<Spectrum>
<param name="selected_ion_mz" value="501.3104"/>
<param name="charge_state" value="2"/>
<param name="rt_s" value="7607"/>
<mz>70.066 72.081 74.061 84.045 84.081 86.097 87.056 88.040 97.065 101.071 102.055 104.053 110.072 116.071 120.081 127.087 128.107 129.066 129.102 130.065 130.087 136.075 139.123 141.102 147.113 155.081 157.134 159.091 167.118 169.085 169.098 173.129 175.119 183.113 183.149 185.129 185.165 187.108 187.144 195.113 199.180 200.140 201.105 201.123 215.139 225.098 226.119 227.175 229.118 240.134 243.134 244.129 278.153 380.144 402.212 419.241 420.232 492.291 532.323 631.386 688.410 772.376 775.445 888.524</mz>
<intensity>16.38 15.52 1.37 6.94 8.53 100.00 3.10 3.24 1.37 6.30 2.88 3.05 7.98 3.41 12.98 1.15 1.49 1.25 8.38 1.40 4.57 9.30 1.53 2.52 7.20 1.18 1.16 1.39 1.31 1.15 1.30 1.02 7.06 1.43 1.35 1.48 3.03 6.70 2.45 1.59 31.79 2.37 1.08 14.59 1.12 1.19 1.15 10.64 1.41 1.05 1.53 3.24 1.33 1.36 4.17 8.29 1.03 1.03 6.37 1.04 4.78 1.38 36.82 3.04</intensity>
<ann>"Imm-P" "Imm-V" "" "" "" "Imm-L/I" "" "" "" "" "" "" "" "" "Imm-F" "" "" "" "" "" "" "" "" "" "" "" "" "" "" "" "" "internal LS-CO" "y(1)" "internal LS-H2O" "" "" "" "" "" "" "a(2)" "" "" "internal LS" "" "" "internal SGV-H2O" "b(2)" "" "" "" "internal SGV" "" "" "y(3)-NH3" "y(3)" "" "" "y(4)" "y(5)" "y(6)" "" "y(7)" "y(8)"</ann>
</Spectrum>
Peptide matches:
- LLSGVLPFR (high, 99%)
Chemical formula: C48H80N12O11; Bond coverage: 7 of 8; From protein: Nesprin-1 (Syne1, Q6ZWR6); Residues whose order the peaks leave open: P7-F8

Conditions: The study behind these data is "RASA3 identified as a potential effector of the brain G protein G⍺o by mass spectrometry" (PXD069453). The biological material was derived from Mus musculus. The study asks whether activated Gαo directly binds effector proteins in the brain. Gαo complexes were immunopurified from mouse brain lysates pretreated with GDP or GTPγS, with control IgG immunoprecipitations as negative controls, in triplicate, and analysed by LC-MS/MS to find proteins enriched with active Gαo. Sample details: material: whole brain lysate immunoprecipitate; treatment: control IgG IP; extract: gel plug in-gel tryptic digest. The sample was digested using trypsin. Instrument for these spectra: Q Exactive Plus.